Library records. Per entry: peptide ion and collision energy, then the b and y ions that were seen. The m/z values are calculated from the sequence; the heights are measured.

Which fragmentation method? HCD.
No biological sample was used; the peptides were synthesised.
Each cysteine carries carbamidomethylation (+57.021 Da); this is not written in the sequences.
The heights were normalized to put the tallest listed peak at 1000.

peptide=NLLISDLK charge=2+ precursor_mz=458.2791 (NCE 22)
147.113 (10) y1
228.134 (380) b2
260.197 (100) y2
341.218 (210) b3
344.716 (20) y6++
375.224 (10) y3
401.258 (30) y7++
454.302 (30) b4
462.256 (130) y4
575.340 (490) y5
688.424 (1000) y6
801.508 (20) y7

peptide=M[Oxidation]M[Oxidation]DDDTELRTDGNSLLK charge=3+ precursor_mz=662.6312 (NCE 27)
147.113 (200) y1
260.197 (120) y2
295.078 (160) b2
373.281 (10) y3
410.105 (30) b3
502.280 (70) y9++
525.132 (30) b4
558.822 (400) y10++
570.221 (10) b9++
623.344 (120) y11++
631.377 (80) y6
640.159 (60) b5
673.867 (390) y12++
678.258 (30) b11++
731.381 (250) y13++
746.404 (20) y7
763.790 (30) b13++
788.894 (610) y14++
807.306 (110) b14++
846.408 (1000) y15++
863.848 (20) b15++
870.249 (30) b7
919.925 (170) y16++

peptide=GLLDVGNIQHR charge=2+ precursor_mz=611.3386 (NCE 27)
171.113 (217) b2
175.119 (87) y1
284.197 (130) b3
312.178 (174) y2
399.224 (304) b4
412.230 (261) y7++
440.236 (217) y3
469.744 (261) y8++
498.292 (130) b5
526.286 (696) y9++
553.320 (87) y4
582.828 (43) y10++
667.363 (130) y5
724.385 (1000) y6
823.453 (304) y7
938.480 (565) y8
1051.564 (130) y9

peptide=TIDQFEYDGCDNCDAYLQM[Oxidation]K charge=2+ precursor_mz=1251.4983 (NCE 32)
147.113 (60) y1
215.139 (820) b2
294.148 (990) y2
330.166 (390) b3
422.207 (500) y3
458.225 (320) b4
535.291 (1000) y4
605.293 (330) b5
698.354 (550) y5
734.336 (180) b6
769.391 (430) y6
884.418 (230) y7
897.399 (70) b7
1012.426 (60) b8
1044.449 (180) y8
1158.492 (170) y9
1273.519 (180) y10
1490.571 (330) y12
1605.598 (200) y13

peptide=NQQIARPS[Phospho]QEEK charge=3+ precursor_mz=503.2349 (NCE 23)
147.113 (70) y1
243.109 (430) b2
276.155 (80) y2
356.198 (60) b6++
371.167 (100) b3
399.157 (50) y6++
477.208 (150) y7++
484.251 (100) b4
512.727 (610) y8++
569.269 (830) y9++
633.298 (1000) y10++
697.327 (90) y11++
797.308 (80) y6

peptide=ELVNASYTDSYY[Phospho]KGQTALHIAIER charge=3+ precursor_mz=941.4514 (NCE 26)
175.119 (70) y1
243.134 (520) b2
304.162 (40) y2
342.202 (130) b3
369.716 (60) y6++
417.246 (40) y3
456.245 (80) b4
461.777 (50) y8++
488.283 (140) y4
512.301 (40) y9++
527.282 (170) b5
601.367 (130) y5
604.841 (50) y11++
614.314 (50) b6
668.888 (40) y12++
738.426 (220) y6
777.378 (30) b7
790.403 (170) y13++
851.510 (90) y7
871.935 (80) y14++
878.425 (40) b8
915.451 (350) y15++
922.547 (80) y8
972.964 (290) y16++
993.452 (30) b9
1023.488 (550) y17++
1105.020 (470) y18++
1148.536 (1000) y19++
1184.054 (470) y20++
1208.675 (80) y11
1241.076 (680) y21++
1290.610 (260) y22++
1336.770 (30) y12

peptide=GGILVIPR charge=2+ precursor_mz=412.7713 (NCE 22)
175.119 (30) y1
228.134 (510) b3
272.172 (120) y2
299.208 (160) y5++
341.218 (210) b4
355.750 (40) y6++
385.256 (500) y3
440.287 (90) b5
484.324 (1000) y4
553.371 (10) b6
597.408 (750) y5